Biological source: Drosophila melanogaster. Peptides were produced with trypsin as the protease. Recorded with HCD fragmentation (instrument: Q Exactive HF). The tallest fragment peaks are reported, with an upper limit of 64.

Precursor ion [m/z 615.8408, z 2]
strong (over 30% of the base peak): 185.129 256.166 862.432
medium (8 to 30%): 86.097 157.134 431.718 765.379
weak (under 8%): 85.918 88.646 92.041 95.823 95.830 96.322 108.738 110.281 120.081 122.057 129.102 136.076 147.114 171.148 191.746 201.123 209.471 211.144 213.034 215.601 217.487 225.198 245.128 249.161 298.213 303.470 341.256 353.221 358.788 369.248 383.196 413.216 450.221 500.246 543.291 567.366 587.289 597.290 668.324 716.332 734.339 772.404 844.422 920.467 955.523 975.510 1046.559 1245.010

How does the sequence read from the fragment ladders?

The 2+ precursor at m/z 615.8408 corresponds to a neutral mass of 1229.667 Da.

Reading the y ions from the C-terminus, with water plus a proton (19.018) as the start:
y1 147.114: +128.096 = K
y 450.221: +303.107 = an unresolved gap
y 597.290: +147.069 = F
y 668.324: +71.034 = A
y 765.379: +97.055 = P
y 862.432: +97.053 = P
y 975.510: +113.078 = L/I
y 1046.559: +71.049 = A
Last y -> MH+ (whole peptide): 184.12 = maybe A + L/I; order not shown

Here is the b series, read from the N-terminus and starting from a proton (1.007):
b2 185.129: +184.122 = maybe A + L/I; order not shown
b3 256.166: +71.037 = A
b4 369.248: +113.082 = L/I
b 955.523: +586.275 = an unresolved gap
What remains between the final b ion and the whole peptide (MH+, less water)? 257.14 = maybe E + K, or R + T; order not shown

The complement of y 450.221 lies 174.06 from b 955.523: maybe A + C, or S + S; order not shown
The complement of y 147.114 lies 129.04 from b 955.523: E

The steps fix <gap 184.122>ALPPAF<gap 174.06>EK, where a mass stands for residues that they leave open. L stands for leucine or isoleucine, which have the same mass.

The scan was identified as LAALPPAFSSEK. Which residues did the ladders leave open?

184.122 = LA (calculated 184.121)
174.06 = SS (calculated 174.064)
Its calculated mass is 1229.666 Da, and the precursor gives 1229.667.

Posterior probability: 99%
Annotation: [(147.114, "y1"), (450.221, "y4"), (597.290, "y5"), (668.324, "y6"), (765.379, "y7"), (383.196, "y7^2+"), (862.432, "y8"), (431.718, "y8^2+"), (975.510, "y9"), (1046.559, "y10"), (185.129, "b2"), (256.166, "b3"), (369.248, "b4"), (955.523, "b10"), (129.102, "y1-18"), (844.422, "y8-18"), (157.134, "a2"), (341.256, "a4"), (211.144, "internal-LP"), (353.221, "internal-AALP"), (413.216, "internal-PPAF"), (86.097, "immonium L/I"), (120.081, "immonium F")]